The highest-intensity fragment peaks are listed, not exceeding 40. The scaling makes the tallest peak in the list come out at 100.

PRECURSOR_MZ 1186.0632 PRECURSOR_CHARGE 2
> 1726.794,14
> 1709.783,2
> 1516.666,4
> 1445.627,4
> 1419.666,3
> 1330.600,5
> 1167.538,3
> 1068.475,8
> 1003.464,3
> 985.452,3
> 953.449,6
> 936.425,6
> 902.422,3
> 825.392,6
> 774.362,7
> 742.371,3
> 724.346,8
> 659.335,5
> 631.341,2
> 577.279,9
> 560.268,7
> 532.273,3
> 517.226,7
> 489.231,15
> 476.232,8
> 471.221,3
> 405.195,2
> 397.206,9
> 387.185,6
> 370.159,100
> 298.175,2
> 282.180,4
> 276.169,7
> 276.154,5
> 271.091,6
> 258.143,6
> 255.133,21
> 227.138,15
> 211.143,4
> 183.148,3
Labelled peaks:
276.15	y2
405.20	y3
476.23	y4
577.28	y5
724.35	y6
825.39	y7
953.45	y8
1068.48	y9
1167.54	y10
1330.60	y11
1445.63	y12
1516.67	y13
1726.79	y15
255.13	b2
370.16	b3
517.23	b4
742.37	b6
258.14	y2-H2O
387.19	y3-H2O
936.43	y8-NH3
1709.78	y15-NH3
227.14	a2
489.23	a4
183.15	PL-CO internal
211.14	PL internal
276.17	FK internal
282.18	PLA internal
397.21	PLAD internal
560.27	PLADY internal
659.34	PLADYV internal
Rank 1: [+26.0157]-VEDFKPLADYVDQTFTAEEK (prob. 90%)
Monoisotopic mass: 2370.1267 Da | Mass error: -6.3 ppm | Bonds covered: 17 of 19 | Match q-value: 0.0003 | Species: Flavobacterium johnsoniae | Neutral mass: 2370.112 Da | Order taken from the database: V1-E2, E19-K20

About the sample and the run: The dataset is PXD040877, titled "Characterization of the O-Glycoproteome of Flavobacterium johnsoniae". The biological material was derived from Flavobacterium johnsoniae UW101. Sample conditions: strain: UW101; material: soluble fraction; extract: SDS-PAGE gel bands, trypsin digest. Enzymatic digestion was performed using trypsin. What were the spectra measured on? Orbitrap Fusion Lumos.